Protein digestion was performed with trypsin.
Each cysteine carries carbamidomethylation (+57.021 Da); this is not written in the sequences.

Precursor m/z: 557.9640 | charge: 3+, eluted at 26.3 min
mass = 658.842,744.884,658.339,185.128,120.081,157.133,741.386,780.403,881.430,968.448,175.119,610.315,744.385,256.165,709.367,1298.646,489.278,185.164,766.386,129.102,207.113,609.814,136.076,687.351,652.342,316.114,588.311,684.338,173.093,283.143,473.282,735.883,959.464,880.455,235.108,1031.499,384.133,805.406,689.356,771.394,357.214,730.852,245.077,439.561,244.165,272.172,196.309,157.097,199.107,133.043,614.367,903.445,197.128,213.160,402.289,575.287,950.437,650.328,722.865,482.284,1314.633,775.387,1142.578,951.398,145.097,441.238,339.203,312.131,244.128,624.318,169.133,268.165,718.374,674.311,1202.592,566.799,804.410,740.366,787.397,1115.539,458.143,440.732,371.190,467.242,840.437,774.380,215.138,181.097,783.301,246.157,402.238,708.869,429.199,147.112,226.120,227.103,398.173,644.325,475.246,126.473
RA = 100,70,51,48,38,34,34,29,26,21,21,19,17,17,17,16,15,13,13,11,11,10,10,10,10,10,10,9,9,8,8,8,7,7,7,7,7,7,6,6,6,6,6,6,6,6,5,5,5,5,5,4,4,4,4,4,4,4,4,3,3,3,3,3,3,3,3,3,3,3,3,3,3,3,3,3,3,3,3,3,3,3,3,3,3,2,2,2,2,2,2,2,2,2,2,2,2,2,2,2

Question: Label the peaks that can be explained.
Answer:
* 175.119 = y1
* 741.386 = y7
* 609.814 = y11^2
* 658.339 = y12^2
* 708.869 = y13^2
* 744.385 = y14^2
* 185.128 = b2
* 256.165 = b3
* 357.214 = b4
* 775.387 = b8
* 880.455 = y8-NH3
* 440.732 = y8-NH3^2
* 1298.646 = y12-NH3
* 771.394 = y15-NH3^2
* 339.203 = b4-H2O
* 157.133 = a2
* 226.120 = AAT-H2O internal
* 244.128 = AAT internal
* 136.076 = imm Y

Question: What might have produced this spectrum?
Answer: LAATPSAYRPPAATER - 0.99

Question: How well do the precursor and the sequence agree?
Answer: theoretical_mz=557.9653; error=-2.3 ppm.

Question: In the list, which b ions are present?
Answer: b2, b3, b4 and b8.

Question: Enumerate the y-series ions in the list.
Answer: y1, y7, y11, y12, y13 and y14.

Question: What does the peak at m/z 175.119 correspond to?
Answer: m/z 175.119 represents y1, namely the last residue (R), charge 1+.